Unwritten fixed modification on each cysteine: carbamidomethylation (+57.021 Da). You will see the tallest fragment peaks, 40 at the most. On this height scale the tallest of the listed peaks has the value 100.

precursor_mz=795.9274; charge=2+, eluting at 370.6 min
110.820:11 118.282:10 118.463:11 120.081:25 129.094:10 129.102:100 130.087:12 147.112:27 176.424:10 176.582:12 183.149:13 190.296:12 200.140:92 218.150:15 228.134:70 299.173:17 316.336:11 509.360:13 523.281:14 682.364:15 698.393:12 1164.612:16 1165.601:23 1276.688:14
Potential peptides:
- NLAKDGVQEITGFAK (prob. 99%)
Bond coverage: 7 of 14
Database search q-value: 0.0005
Protein: Glutathione reductase (TRIADDRAFT_52087, B3RLQ8)
Measured neutral mass: 1589.840 Da
Stretches of unproven order: N1-L2, D5-V7, Q8-I10, T11-F13
Peak assignments:
147.112 y1
218.150 y2
523.281 y5
1164.612 y11
682.364 y13++
228.134 b2
299.173 b3
698.393 b7
129.102 y1-H2O
130.087 y1-NH3
200.140 a2
120.081 imm F

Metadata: The sample was taken from Trichoplax sp. H2. Enzymatic digestion was performed using trypsin. Acquired on Q Exactive with HCD.